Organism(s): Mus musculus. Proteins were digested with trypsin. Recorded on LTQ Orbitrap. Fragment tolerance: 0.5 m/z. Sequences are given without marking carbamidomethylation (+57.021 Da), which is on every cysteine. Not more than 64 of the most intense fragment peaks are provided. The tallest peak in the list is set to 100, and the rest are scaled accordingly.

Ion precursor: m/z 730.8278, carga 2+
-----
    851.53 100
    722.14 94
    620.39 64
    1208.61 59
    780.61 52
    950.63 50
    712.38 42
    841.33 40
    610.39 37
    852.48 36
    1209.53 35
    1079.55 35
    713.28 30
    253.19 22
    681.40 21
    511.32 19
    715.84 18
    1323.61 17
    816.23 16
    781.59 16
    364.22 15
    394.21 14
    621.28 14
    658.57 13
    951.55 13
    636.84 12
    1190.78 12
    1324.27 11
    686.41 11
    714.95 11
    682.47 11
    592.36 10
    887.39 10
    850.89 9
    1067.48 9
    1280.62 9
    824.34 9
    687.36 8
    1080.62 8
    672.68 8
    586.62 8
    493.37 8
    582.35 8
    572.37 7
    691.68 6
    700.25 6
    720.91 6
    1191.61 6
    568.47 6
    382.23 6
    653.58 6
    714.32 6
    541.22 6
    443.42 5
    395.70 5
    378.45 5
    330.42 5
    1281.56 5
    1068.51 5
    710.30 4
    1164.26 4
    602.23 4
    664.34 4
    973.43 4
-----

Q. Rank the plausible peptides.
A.
#1 HDEEVACPEGGVR[+6.0201], probability 99%

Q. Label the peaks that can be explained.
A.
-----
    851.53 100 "y8"
    722.14 94 "parent-H2O 2+"
    620.39 64 "y6"
    1208.61 59 "y11"
    780.61 52 "y7"
    950.63 50 "y9"
    712.38 42 "unknown"
    841.33 40 "b7"
    610.39 37 "b5"
    852.48 36 "y8 isotope"
    1209.53 35 "y11 isotope"
    1079.55 35 "y10"
    713.28 30 "unknown"
    253.19 22 "b2"
    681.40 21 "b6"
    511.32 19 "b4"
    715.84 18 "unknown"
    1323.61 17 "y12"
    816.23 16 "unknown"
    781.59 16 "y7 isotope"
    364.22 15 "b3-H2O"
    394.21 14 "y4"
    621.28 14 "y6 isotope"
    658.57 13 "unknown"
    951.55 13 "y9 isotope"
    636.84 12 "unknown"
    1190.78 12 "y11-H2O"
    1324.27 11 "unknown"
    686.41 11 "unknown"
    714.95 11 "unknown"
    682.47 11 "b6 isotope"
    592.36 10 "b5-H2O"
    887.39 10 "unknown"
    850.89 9 "unknown"
    1067.48 9 "b9"
    1280.62 9 "b12"
    824.34 9 "unknown"
    687.36 8 "unknown"
    1080.62 8 "y10 isotope"
    672.68 8 "unknown"
    586.62 8 "unknown"
    493.37 8 "b4-H2O"
    582.35 8 "a5"
    572.37 7 "unknown"
    691.68 6 "unknown"
    700.25 6 "unknown"
    720.91 6 "unknown"
    1191.61 6 "unknown"
    568.47 6 "unknown"
    382.23 6 "b3"
    653.58 6 "unknown"
    714.32 6 "unknown"
    541.22 6 "unknown"
    443.42 5 "unknown"
    395.70 5 "unknown"
    378.45 5 "unknown"
    330.42 5 "unknown"
    1281.56 5 "b12 isotope"
    1068.51 5 "b9 isotope"
    710.30 4 "unknown"
    1164.26 4 "unknown"
    602.23 4 "unknown"
    664.34 4 "b6-NH3"
    973.43 4 "unknown"
-----

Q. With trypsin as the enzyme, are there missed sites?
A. Zero missed sites.